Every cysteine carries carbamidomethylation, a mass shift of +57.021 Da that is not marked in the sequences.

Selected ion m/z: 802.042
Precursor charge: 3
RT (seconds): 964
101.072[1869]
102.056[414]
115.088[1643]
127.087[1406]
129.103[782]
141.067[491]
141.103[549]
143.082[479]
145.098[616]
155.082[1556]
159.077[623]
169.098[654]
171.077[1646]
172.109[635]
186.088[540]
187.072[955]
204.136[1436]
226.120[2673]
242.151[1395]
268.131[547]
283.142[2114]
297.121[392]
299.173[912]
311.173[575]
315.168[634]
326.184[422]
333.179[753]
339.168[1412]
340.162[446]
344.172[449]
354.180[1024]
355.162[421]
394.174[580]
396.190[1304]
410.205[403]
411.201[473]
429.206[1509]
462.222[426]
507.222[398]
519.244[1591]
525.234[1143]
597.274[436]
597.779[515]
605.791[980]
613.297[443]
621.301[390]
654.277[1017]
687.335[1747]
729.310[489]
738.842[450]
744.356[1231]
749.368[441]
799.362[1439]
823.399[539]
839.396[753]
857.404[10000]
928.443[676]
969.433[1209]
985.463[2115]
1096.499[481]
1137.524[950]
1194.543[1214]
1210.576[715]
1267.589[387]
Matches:
1. GEQGP[Oxidation]KGEP[Oxidation]GPAGPQGAP[Oxidation]GPAGEEGK: leaning
Ions assigned:
204.14 → y2
333.18 → y3
462.22 → y4
519.24 → y5
687.34 → y7
344.17 → y7^2
744.36 → y8
857.40 → y9
429.21 → y9^2
928.44 → y10
985.46 → y11
1210.58 → y13
605.79 → y13^2
1267.59 → y14
187.07 → b2
613.30 → b6
799.36 → b8
969.43 → b10
1137.52 → b12
1194.54 → b13
597.78 → b13^2
738.84 → b16^2
129.10 → y1-H2O
315.17 → y3-H2O
839.40 → y9-H2O
1096.50 → y12-NH3
597.27 → y13-NH3^2
297.12 → b3-H2O
525.23 → b11-NH3^2
159.08 → a2
127.09 → internal-GP-CO
141.10 → internal-PA-CO
143.08 → internal-GP[Oxidation]-CO
155.08 → internal-GP
169.10 → internal-PA
171.08 → internal-GP[Oxidation]
186.09 → internal-QG
226.12 → internal-PQ
242.15 → internal-P[Oxidation]K
268.13 → internal-P[Oxidation]GP
283.14 → internal-GPQ
299.17 → internal-GP[Oxidation]K
339.17 → internal-P[Oxidation]GPA
340.16 → internal-GPQG
354.18 → internal-AGPQ
355.16 → internal-PAGE
396.19 → internal-P[Oxidation]GPAG
101.07 → immonium Q
102.06 → immonium E

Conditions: Biological source: Homo sapiens. Recorded for this sample: material: articular cartilage; extract: deep zone. Protein cleavage by trypsin. The spectra were recorded on Q Exactive.